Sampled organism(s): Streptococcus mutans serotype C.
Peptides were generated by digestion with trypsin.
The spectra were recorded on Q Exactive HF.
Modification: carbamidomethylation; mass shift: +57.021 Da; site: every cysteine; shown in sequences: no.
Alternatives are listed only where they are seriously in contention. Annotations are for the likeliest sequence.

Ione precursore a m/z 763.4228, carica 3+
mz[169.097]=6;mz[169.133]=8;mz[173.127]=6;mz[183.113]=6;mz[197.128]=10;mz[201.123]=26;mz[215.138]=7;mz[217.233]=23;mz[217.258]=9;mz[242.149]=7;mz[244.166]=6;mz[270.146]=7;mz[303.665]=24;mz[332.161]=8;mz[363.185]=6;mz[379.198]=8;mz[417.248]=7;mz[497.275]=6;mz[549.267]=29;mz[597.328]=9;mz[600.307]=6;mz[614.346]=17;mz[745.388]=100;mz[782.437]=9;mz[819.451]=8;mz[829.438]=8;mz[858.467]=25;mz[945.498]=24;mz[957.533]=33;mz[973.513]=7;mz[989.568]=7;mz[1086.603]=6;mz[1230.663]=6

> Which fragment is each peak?
363.19 y(3) +TDK
549.27 y(4) +W
745.39 y(6) +PV
858.47 y(7) +I
957.53 y(8) +V
1230.66 y(11) +SSV
201.12 b(2) +VT
614.35 b(6)
782.44 b(8) +PA
945.50 b(9) +Y
829.44 y(15)-NH3^2+
183.11 b(2)-H2O
597.33 b(6)-NH3
173.13 a(2)
169.10 internal PA
169.13 internal PV-CO
197.13 internal PV
332.16 internal PAY

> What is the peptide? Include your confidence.
VTVSNLPAYISSVVIPVWTDK - 99%
Probable co-eluting peptide: LQANAHPIQLPIGAEDDFEGIIDLVTMK (4+, m/z 762.90): b(2) 242.15, y(3) 379.20, b(9) 973.51, y(9) 989.57, b(10) 1086.60